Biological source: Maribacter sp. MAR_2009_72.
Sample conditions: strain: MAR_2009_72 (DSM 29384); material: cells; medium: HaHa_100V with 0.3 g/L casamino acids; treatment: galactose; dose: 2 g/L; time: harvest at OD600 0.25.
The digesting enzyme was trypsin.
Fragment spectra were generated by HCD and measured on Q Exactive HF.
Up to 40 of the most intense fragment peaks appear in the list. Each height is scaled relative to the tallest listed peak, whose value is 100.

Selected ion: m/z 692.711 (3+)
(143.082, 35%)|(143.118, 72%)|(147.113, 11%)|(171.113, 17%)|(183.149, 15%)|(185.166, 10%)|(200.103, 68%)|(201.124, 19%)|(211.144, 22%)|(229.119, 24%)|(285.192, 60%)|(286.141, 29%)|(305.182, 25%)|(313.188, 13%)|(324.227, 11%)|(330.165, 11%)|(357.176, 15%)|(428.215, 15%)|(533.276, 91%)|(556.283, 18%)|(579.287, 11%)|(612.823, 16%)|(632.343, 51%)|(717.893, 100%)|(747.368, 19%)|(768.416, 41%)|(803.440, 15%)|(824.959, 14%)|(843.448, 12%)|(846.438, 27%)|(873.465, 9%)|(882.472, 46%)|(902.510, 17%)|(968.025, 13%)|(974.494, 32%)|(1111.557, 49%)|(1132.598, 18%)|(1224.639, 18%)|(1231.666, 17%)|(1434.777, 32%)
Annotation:
147.113  y1 +K
305.182  y3 +GT
533.276  y5 +PM
632.343  y6 +V
747.368  y7 +D
846.438  y8 +V
974.494  y9 +Q
1111.557  y10 +H
556.283  y10²⁺
1224.639  y11 +L
612.823  y11²⁺
1434.777  y13 +PI
717.893  y13²⁺
768.416  y14²⁺ +T
824.959  y15²⁺ +L
882.472  y16²⁺ +D
143.082  b2 +AA
200.103  b3 +G
313.188  b4 +I
428.215  b5 +D
873.465  y16-H2O²⁺
285.192  a4
143.118  internal GI-CO
171.113  internal GI
183.149  internal PI-CO
201.124  internal ID-CO
211.144  internal PI
229.119  internal ID
286.141  internal GID
324.227  internal PIL
330.165  internal DLT
357.176  internal AGID
First choice: AAGIDLTPILHQVDVPMGTK (0.99)
Bond coverage: 15 of 19; Measured neutral mass: 2075.111 Da